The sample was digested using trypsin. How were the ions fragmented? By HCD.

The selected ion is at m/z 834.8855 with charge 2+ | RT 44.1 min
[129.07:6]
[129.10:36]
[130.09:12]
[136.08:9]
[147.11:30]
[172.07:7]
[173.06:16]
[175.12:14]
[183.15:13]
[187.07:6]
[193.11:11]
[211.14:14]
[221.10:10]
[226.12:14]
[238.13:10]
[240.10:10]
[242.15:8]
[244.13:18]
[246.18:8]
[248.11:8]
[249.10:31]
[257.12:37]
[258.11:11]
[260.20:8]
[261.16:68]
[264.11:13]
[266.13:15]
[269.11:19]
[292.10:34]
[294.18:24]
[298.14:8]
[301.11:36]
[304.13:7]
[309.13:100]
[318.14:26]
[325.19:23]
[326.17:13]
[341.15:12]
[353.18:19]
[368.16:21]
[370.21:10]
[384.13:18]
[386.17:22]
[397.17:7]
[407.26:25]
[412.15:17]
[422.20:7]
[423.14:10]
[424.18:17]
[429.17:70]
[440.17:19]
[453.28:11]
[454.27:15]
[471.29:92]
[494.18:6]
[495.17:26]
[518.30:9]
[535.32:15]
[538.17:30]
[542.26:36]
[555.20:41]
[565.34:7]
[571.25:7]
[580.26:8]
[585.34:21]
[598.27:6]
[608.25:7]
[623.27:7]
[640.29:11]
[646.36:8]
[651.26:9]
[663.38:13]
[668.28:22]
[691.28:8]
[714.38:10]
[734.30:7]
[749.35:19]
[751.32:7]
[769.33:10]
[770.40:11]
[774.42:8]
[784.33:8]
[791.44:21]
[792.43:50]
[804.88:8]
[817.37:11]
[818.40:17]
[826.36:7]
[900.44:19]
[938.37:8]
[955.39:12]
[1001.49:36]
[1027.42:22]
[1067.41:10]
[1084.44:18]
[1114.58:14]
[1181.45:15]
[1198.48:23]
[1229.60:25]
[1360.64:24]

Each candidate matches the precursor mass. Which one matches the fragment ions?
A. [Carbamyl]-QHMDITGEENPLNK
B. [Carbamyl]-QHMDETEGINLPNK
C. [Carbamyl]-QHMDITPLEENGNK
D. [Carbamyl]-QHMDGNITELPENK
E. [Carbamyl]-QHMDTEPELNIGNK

A, which is [Carbamyl]-QHMDITGEENPLNK.

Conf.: 0.99
What each peak is: b2 309.13, y4 471.29, y2 261.16, b4 555.20, y1-H2O 129.10, y9 1001.49, b2-NH3 292.10, b4-NH3 538.17, y1 147.11, y11 1229.60, y12 1360.64, internal NPL 325.19, b10 1198.48, b5 668.28, y5 585.34, y8 900.44, internal HM 269.11, b3 440.17, y13++ 749.35, b9 1084.44, internal HMD 384.13, y2-NH3 244.13, y4-NH3 454.27, b10-NH3 1181.45, y10 1114.58, internal PL 211.14, internal PL-CO 183.15, y1-NH3 130.09, internal ENP 341.15, b8 955.39, a5 640.29, y4-H2O 453.28, y6 714.38, b3-NH3 423.14, b6 769.33, b9-NH3 1067.41, b5-NH3 651.26, b8-NH3 938.37, b6-H2O 751.32, b1 172.07, internal GE 187.07